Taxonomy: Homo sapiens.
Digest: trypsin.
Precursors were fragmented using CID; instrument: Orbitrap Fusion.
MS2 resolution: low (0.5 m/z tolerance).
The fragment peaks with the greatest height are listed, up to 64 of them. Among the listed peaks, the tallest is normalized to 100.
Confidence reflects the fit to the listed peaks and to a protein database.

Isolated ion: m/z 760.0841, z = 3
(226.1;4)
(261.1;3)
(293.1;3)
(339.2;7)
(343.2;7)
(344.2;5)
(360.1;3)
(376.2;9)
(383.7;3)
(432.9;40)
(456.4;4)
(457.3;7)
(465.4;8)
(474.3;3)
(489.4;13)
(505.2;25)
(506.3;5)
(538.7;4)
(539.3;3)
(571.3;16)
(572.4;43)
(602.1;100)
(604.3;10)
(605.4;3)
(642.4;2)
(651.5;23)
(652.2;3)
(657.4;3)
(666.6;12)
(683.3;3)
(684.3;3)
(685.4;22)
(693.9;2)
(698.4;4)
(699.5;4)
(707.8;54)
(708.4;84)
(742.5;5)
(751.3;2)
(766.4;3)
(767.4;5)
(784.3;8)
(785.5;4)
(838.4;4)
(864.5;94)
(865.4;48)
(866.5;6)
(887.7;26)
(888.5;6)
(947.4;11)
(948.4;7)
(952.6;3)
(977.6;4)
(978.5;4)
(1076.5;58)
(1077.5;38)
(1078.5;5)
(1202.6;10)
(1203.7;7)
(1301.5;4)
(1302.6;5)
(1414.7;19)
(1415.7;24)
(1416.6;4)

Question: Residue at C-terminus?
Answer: Lysine [K].

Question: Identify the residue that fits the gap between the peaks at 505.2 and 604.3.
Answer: Observed 99.1, residue mass 99.1, matched to valine (V).

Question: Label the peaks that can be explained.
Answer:
m/z 602.1: y(8)^2+
m/z 864.5: y(5)
m/z 1076.5: b(7)
m/z 707.8: b(10)^2+
m/z 865.4: y(5) iso1
m/z 432.9: y(5)^2+
m/z 1077.5: b(7) iso1
m/z 887.7: b(13)^2+
m/z 505.2: y(2)
m/z 651.5: b(9)^2+
m/z 1414.7: b(10)
m/z 489.4: y(6)^2+
m/z 666.6: y(9)^2+
m/z 947.4: b(6)
m/z 604.3: y(3)
m/z 1202.6: y(8)
m/z 376.2: y(1)
m/z 784.3: b(5)
m/z 1203.7: y(8) iso1
m/z 948.4: b(6) iso1
m/z 767.4: y(4)
m/z 506.3: y(2) iso1
m/z 1301.5: b(9)
m/z 456.4: b(2)
m/z 785.5: b(5) iso1
m/z 538.7: b(7)^2+
m/z 977.6: y(6)
m/z 766.4: b(5)-H2O
m/z 683.3: b(4)
m/z 657.4: y(9)-H2O^2+
m/z 605.4: y(3) iso1
m/z 642.4: b(9)-H2O^2+

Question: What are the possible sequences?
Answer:
1) [TMT6plex]-EPNLTYEPQLPYVEK[TMT6plex], 0.99

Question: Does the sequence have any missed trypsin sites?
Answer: No missed cleavages.

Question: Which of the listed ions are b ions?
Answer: b2, b4, b5, b6, b7, b9, b10 and b13.

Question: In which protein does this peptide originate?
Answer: Tight junction protein 1 (TJP1, Q07157), residues 1034 to 1048.

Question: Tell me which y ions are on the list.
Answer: y1, y2, y3, y4, y5, y6, y8 and y9.